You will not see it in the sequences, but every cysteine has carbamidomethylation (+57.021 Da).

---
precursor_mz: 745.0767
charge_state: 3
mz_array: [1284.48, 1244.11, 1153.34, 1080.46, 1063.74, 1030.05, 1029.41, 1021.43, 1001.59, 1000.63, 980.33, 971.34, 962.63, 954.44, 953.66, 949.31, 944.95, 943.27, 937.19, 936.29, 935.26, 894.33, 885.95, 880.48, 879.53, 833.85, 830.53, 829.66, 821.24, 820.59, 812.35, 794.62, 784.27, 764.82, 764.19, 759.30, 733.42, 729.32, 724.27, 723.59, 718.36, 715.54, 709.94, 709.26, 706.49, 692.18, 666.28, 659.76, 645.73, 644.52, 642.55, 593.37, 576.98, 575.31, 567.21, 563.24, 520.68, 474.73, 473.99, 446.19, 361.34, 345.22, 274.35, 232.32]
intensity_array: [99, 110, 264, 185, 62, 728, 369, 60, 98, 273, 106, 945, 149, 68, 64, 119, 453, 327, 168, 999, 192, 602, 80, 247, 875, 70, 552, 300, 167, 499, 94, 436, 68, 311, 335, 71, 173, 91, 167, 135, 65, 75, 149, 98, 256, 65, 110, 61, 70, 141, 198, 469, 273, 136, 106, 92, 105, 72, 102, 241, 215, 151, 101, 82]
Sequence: IPTVGVVYNPIMNELFTAVR
Confidence in the match: 0.99
Other contenders: none in contention
Elemental formula: C103H165N25O28S
Theoretical neutral mass: 2232.1977 Da
Intensity explained: 45%
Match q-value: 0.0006
Residues whose order the peaks leave open: I1-V6, N13-E14
Matched peaks: 274.35 = y2 | 345.22 = y3 | 446.19 = y4 | 593.37 = y5 | 706.49 = y6 | 949.31 = y8 | 1080.46 = y9 | 784.27 = y13++ | 833.85 = y14++ | 567.21 = b6 | 666.28 = b7 | 829.66 = b8 | 943.27 = b9 | 520.68 = b10++ | 1284.48 = b12 | 764.19 = b14++ | 820.59 = b15++ | 894.33 = b16++ | 944.95 = b17++ | 980.33 = b18++ | 1030.05 = b19++ | 575.31 = y5-H2O | 971.34 = b18-H2O++

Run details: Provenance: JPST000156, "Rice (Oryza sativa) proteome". Material from Oryza sativa was analysed. Conditions of this sample: material: undifferentiated cultured cells; extract: tryptic digest; fraction: IEF fraction 4. Cleaved with trypsin. The spectra were recorded on LTQ Orbitrap. Fragments were measured at unit resolution, so match them within 0.5 m/z.